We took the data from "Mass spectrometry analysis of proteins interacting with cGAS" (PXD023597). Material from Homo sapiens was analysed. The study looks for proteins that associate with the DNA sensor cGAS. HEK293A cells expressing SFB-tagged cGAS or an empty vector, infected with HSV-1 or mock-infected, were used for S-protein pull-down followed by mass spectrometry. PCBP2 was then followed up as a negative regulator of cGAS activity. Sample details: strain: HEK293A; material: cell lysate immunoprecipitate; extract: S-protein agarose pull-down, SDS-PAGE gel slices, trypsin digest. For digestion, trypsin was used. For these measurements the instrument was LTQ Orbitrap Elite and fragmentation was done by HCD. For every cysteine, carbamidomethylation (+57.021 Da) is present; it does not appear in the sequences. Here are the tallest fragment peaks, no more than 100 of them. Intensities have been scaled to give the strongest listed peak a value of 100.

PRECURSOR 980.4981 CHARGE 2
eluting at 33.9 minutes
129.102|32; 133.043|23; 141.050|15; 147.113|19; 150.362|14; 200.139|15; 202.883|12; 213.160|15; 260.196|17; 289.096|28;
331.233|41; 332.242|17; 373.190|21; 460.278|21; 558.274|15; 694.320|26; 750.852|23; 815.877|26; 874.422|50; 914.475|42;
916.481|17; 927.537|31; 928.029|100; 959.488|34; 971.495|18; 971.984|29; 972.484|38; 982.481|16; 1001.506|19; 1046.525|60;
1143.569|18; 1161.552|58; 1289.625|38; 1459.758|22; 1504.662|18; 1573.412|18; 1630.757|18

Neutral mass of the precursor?
1958.982 Da, calculated as (m/z − 1.00728) × 2.

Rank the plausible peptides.
VLCQGLKDSPCQ[+0.9840]LEALK [95%]

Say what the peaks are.
147.113	y1
260.196	y2
331.233	y3
460.278	y4
959.488	y8
1046.525	y9
1161.552	y10
1459.758	y13
874.422	y15^2+
213.160	b2
373.190	b3
558.274	b5
914.475	b8
1001.506	b9
694.320	b12^2+
129.102	y1-H2O
971.495	precursor-H2O^2+
971.984	precursor-NH3^2+
289.096	int. CQ
133.043	Imm-C(cam)
972.484	precursor-NH3^2+ isotope

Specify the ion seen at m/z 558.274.
Ion b5 is the peak at m/z 558.274: the first 5 residues (VLCQG), charge 1+.